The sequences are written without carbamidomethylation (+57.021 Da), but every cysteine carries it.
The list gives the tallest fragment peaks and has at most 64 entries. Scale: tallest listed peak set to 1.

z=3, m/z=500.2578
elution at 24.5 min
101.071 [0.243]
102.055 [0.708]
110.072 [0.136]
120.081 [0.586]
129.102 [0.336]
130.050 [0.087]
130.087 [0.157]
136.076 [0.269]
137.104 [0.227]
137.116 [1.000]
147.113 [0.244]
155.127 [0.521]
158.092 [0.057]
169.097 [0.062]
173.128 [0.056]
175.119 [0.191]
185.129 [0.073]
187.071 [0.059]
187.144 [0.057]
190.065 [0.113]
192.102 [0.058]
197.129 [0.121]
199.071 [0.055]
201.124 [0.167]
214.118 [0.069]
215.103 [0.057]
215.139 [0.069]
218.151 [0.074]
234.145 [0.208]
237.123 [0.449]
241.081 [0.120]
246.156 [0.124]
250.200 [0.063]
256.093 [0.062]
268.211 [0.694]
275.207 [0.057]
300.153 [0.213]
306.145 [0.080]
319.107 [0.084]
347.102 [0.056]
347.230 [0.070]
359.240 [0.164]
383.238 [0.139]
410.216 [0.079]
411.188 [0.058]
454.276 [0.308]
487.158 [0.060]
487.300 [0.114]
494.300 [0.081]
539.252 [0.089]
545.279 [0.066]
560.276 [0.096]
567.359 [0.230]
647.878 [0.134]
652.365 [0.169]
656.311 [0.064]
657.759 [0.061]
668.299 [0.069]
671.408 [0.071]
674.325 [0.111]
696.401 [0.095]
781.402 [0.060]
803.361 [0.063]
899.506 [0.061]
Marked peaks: 155.127 = y1, 268.211 = y2, 383.238 = y3, 454.276 = y4, 567.359 = y5, 696.401 = y6, 545.279 = b5, 674.325 = b6, 803.361 = b7, 137.116 = y1-H2O, 250.200 = y2-H2O, 656.311 = b6-H2O, 237.123 = a2, 300.153 = internal-LAD, 102.055 = imm(E), 136.076 = imm(Y)
Potential peptides:
1. TYK[+8.0142]GSEEELADIK[+8.0142]: 99%
Monoisotopic mass: 1497.7534 Da; Error: -1.2 ppm; Explained intensity: 47%; Protein match: DnaJ homolog subfamily C member 9 (DNAJC9, Q8WXX5); Observed mass: 1497.752 Da; Residues the ladder does not order: T1-S5

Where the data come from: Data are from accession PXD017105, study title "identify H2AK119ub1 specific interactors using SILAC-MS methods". The sample comes from Homo sapiens. The sample: strain: HEK293T; material: nuclear extract pull-down; extract: mononucleosome pull-down, in-gel digest; bait: H2AK119ub1 mononucleosome and unmodified H2A mononucleosome mixed. Proteins were proteolysed with trypsin. Instrument: Q Exactive, HCD.